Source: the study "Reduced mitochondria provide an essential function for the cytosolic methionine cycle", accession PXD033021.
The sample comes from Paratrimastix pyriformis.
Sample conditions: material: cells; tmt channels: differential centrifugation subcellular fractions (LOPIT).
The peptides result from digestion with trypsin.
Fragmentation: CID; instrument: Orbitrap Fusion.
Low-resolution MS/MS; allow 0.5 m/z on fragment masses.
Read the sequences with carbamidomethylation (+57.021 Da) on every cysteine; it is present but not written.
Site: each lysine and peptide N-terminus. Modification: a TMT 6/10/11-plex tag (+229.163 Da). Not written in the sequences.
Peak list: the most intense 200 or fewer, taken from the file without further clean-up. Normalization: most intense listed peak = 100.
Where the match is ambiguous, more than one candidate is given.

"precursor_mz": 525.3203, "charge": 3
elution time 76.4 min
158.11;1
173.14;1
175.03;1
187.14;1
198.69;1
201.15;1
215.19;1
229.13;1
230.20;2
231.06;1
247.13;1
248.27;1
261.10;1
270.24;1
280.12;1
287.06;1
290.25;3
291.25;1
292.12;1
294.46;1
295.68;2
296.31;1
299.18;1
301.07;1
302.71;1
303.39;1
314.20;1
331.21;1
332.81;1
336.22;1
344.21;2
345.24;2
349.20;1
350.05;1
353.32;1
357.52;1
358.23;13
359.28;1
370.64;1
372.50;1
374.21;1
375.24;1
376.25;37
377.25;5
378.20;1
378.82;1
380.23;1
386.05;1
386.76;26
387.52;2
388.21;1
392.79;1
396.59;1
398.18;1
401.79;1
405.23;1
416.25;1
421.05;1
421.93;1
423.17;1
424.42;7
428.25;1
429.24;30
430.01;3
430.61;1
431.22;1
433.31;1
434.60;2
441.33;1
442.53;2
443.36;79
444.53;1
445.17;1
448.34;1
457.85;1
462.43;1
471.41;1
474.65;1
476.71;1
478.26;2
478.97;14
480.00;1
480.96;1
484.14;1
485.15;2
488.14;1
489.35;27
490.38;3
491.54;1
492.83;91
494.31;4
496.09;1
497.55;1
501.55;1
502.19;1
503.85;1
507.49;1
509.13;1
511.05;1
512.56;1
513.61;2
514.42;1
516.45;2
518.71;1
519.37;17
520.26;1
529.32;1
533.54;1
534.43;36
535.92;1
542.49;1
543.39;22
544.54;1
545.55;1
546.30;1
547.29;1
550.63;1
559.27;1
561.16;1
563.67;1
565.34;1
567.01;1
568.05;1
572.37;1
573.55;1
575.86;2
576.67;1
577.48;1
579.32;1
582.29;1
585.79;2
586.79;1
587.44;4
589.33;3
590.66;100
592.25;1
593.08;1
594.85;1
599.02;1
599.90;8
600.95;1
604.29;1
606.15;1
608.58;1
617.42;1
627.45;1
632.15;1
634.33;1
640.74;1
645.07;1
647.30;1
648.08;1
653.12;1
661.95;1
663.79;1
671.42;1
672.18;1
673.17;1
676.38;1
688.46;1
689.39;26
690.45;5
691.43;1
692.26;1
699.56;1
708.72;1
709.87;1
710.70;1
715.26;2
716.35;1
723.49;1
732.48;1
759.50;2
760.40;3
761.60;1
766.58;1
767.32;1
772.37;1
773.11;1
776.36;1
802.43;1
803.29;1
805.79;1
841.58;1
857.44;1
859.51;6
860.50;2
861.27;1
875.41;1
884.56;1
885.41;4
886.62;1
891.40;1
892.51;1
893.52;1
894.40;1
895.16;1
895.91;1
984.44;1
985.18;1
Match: GHYQGLVTLK (very high)
Modified residues: only the fixed ones
Formula: C67[13C]8H122N16[15N]2O18
Calculated monoisotopic mass: 1572.9394 Da
Intensity explained: 76%
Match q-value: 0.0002
Order taken from the database: G1-Y3
Identified fragments: 358.23 -> b4++ or y1-H2O, 376.25 -> y1, 377.25 -> y1 iso1, 386.76 -> b5++, 443.36 -> b6++, 489.35 -> y2, 490.38 -> y2 iso1, 492.83 -> b7++, 494.31 -> y7++, 519.37 -> parent-H2O+++, 534.43 -> b8-H2O++, 543.39 -> b8++, 587.44 -> b3, 590.66 -> y3 or b9-H2O++, 599.90 -> b9++, 689.39 -> y4, 690.45 -> y4 iso1, 715.26 -> b4, 716.35 -> b4 iso1, 859.51 -> y6, 860.50 -> y6 iso1, 885.41 -> b6